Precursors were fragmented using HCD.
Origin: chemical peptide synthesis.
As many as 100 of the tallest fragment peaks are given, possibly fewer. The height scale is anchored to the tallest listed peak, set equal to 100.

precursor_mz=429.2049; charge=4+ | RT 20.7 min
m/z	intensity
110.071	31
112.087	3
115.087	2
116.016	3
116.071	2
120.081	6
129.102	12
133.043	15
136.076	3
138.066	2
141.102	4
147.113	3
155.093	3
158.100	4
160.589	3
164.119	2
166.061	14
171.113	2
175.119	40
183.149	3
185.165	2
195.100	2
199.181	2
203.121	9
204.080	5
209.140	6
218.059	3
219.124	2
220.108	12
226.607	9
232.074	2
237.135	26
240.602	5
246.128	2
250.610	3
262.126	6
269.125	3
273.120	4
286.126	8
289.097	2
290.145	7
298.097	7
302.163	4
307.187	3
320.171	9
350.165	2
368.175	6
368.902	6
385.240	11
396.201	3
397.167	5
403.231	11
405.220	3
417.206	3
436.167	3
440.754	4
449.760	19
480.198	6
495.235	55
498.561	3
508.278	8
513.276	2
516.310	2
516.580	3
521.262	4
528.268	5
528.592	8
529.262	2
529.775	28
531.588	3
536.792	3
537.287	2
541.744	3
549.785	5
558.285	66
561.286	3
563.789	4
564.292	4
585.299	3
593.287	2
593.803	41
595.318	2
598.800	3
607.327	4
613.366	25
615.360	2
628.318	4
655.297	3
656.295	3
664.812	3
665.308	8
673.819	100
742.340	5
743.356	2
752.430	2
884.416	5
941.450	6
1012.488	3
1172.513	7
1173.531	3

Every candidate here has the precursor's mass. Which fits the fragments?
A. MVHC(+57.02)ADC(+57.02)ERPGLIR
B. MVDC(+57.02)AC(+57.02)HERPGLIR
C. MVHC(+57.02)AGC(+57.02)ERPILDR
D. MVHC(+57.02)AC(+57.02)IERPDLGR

(C)
Matched b and y ions per candidate: 8 for A, 3 for B, 16 for C and 8 for D.

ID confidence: secure
Fragment assignments:
673.819	y11^2+
558.285	y9^2+
495.235	y12^3+
593.803	y10^2+
175.119	y1
110.071	immonium H
529.775	y8^2+
237.135	int. VH
613.366	y5
449.760	y7^2+
133.043	immonium C(cam)
385.240	y6^2+
403.231	y3
203.121	a2
665.308	y11-17^2+
290.145	y2
298.097	int. HC(+57.02)
209.140	int. VH-28
368.175	b3
204.080	int. C(+57.02)A-28
397.167	int. VHC(+57.02)
521.262	y8-17^2+
440.754	y7-18^2+
273.120	y2-17
656.295	b11^2+
396.201	y10^3+
218.059	int. GC(+57.02)
112.087	immonium R-17
664.812	y11-18^2+
307.187	y5^2+
350.165	b3-18
289.097	int. C(+57.02)AG
516.310	y4
232.074	int. C(+57.02)A